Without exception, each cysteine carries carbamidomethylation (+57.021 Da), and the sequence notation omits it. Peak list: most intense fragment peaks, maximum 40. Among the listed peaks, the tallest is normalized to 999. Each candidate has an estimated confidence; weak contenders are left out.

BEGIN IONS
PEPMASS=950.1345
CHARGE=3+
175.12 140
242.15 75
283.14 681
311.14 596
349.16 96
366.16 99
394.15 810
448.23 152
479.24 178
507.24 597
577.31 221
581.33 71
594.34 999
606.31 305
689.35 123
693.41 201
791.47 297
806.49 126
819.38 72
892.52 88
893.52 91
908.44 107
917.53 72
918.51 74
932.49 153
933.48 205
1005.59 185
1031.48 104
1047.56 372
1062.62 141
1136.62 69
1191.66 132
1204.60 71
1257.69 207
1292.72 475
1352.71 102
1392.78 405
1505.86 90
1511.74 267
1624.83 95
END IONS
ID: FYIQGGDWGSLICTNMAQLVPNHVK
Chance of being right: 0.90
Modifications: only the fixed ones
Intensity explained: 41%
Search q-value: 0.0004
Matched peaks: 283.14: a2, 311.14: b2, 349.16: int PNH, 448.23: int VPNH, 577.31: y5-NH3, 594.34: y5, 693.41: y6, 806.49: y7, 932.49: y17-H2O++, 1005.59: y9, 1136.62: y10, 1511.74: y13, 1624.83: y14

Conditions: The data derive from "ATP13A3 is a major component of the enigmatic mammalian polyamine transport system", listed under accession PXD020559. The sample was prepared from Cricetulus griseus. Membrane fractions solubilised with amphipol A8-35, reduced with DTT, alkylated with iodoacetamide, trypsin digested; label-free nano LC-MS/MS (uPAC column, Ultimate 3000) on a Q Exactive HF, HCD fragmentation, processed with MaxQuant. Experimental condition: strain: CHO cells; material: cells; extract: membrane fraction. Protein cleavage by trypsin. Acquired on Q Exactive HF. The software merged each recognised isotope cluster into one peak at charge 1.